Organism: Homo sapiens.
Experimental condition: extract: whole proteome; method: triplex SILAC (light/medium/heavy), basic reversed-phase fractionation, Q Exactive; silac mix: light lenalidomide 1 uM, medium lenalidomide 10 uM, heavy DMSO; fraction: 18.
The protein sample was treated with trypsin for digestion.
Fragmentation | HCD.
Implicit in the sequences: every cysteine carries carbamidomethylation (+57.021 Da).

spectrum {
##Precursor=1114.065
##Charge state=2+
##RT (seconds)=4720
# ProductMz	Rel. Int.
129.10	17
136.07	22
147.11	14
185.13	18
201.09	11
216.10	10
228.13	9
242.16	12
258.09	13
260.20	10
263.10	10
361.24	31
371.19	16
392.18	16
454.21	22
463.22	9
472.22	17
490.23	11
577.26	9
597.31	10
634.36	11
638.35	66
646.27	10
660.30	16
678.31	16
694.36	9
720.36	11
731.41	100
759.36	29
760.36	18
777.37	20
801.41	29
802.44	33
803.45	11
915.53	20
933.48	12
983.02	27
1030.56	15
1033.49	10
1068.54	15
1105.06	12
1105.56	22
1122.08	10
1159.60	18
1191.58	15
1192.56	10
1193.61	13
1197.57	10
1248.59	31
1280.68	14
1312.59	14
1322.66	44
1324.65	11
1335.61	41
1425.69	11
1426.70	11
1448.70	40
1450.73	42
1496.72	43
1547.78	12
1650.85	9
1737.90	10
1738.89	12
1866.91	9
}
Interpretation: FDVQSSLKYEDLAPCITLK (99%)
Mods: only the fixed ones
Calculated mass: 2226.1242 Da
Share of listed intensity explained: 58%
From protein: Tripeptidyl-peptidase 2 (TPP2, P29144)
Position in protein: 773-791
Species: Homo sapiens
Neutral mass: 2226.115 Da
Identified fragments: 129.10: y1-H2O | 136.07: imm Y | 147.11: y1 | 185.13: internal-LA | 216.10: internal-QS | 228.13: internal-VQ | 258.09: internal-PC | 260.20: y2 | 263.10: b2 | 361.24: y3 | 472.22: b4-H2O | 490.23: b4 | 577.26: b5 | 634.36: y5 | 646.27: b6-H2O | 731.41: y6 | 759.36: b7-H2O | 760.36: b7-NH3 | 777.37: b7 | 802.44: y7 | 915.53: y8 | 933.48: y16²⁺ | 983.02: y17²⁺ | 1030.56: y9 | 1068.54: b9 | 1105.06: parent-H2O²⁺ | 1105.56: parent-NH3²⁺ | 1159.60: y10 | 1197.57: b10 | 1312.59: b11 | 1322.66: y11 | 1425.69: b12 | 1426.70: b12+i | 1496.72: b13 | 1650.85: y14 | 1737.90: y15 | 1866.91: b16